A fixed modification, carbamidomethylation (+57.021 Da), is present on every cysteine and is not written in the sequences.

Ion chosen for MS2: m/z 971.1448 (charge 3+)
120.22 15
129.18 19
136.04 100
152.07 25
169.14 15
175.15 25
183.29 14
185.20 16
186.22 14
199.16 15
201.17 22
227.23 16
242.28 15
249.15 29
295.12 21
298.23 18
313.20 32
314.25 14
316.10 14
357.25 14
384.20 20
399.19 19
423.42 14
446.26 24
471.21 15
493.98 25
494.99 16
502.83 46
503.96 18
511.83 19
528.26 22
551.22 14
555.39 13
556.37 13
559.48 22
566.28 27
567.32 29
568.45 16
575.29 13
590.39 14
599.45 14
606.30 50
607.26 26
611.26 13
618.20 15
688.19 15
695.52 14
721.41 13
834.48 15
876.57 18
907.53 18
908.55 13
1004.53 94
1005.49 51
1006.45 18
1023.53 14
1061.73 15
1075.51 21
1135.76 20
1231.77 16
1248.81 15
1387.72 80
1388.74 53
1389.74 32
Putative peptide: VEGKQEYTSLLYIPSQAPWDMWNR
Assignment confidence: 0.90
Chemical formula: C133H195N33O39S
Precursor mass error: +3.9 ppm
Matched intensity: 45%
Observed mass: 2910.413 Da
Residues the ladder does not order: V1-Y7, T8-S9, Y12-I13, P14-Q16, P18-W19, M21-N23
Assigned peaks:
120.22 15 none
129.18 19 none
136.04 100 immonium Y
152.07 25 none
169.14 15 none
175.15 25 y1
183.29 14 none
185.20 16 none
186.22 14 none
199.16 15 none
201.17 22 a2
227.23 16 none
242.28 15 none
249.15 29 none
295.12 21 none
298.23 18 none
313.20 32 none
314.25 14 none
316.10 14 none
357.25 14 none
384.20 20 none
399.19 19 none
423.42 14 none
446.26 24 none
471.21 15 none
493.98 25 none
494.99 16 none
502.83 46 y7(2+)
503.96 18 none
511.83 19 b9(2+)
528.26 22 none
551.22 14 none
555.39 13 none
556.37 13 none
559.48 22 none
566.28 27 none
567.32 29 none
568.45 16 none
575.29 13 none
590.39 14 none
599.45 14 none
606.30 50 y4
607.26 26 y4+i
611.26 13 none
618.20 15 none
688.19 15 none
695.52 14 none
721.41 13 y5
834.48 15 b7
876.57 18 none
907.53 18 y6 or a8
908.55 13 none
1004.53 94 y7
1005.49 51 y7+i
1006.45 18 none
1023.53 14 none
1061.73 15 none
1075.51 21 y8
1135.76 20 b10
1231.77 16 b11-NH3
1248.81 15 b11
1387.72 80 y11
1388.74 53 y11+i
1389.74 32 none

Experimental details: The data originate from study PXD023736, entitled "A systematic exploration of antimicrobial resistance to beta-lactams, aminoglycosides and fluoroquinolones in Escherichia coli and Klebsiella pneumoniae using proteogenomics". Organism of origin: Escherichia coli. Sample conditions: material: cell pellet; medium: Mueller-Hinton II broth; time: overnight culture. The digestion used trypsin. The peptide ions were fragmented by HCD; the mass spectrometer was Orbitrap Fusion Lumos. Fragment tolerance: 0.5 m/z.